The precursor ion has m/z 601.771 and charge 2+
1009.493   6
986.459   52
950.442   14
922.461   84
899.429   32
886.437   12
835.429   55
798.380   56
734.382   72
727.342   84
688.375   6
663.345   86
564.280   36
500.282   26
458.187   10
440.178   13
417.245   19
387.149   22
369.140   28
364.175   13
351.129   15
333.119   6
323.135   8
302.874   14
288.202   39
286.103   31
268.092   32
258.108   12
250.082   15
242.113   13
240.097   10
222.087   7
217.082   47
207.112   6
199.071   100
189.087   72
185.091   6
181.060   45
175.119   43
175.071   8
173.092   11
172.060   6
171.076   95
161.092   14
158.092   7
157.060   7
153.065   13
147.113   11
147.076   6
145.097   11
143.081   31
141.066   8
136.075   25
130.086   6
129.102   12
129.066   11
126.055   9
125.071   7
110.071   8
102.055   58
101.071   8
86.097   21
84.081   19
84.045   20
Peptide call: [Acetyl]-SSSTAYM[Oxidation]ELR (0.85)
Modified residues: acetylation on the N-terminus and oxidation on M7 | Formula: C49H79N13O20S | Monoisotopic mass: 1201.5285 Da | Matched intensity: 69% | Bond coverage: 8 of 9 | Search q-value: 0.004
Ions assigned: 175.119 (y1); 288.202 (y2); 417.245 (y3); 564.280 (y4); 727.342 (y5); 364.175 (y5^2+); 798.380 (y6); 899.429 (y7); 986.459 (y8); 217.082 (b2); 158.092 (y1-NH3); 500.282 (y4-CH4SO); 663.345 (y5-CH4SO); 734.382 (y6-CH4SO); 835.429 (y7-CH4SO); 922.461 (y8-CH4SO); 1009.493 (y9-CH4SO); 199.071 (b2-H2O); 286.103 (b3-H2O); 387.149 (b4-H2O); 458.187 (b5-H2O); 102.055 (a1); 189.087 (a2); 145.097 (internal TA-CO); 147.076 (internal SS-CO); 157.060 (internal SS-H2O); 173.092 (internal TA); 175.071 (internal SS); 84.045 (imm E-H2O); 86.097 (imm L/I); 136.075 (imm Y)

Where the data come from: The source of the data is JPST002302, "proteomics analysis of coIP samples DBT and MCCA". Sample organism: Mus musculus. Conditions of this sample: genotype: wild type; treatment: IgG control pull-down. Digest: trypsin. The peptide ions were fragmented by HCD; the mass spectrometer was Q Exactive.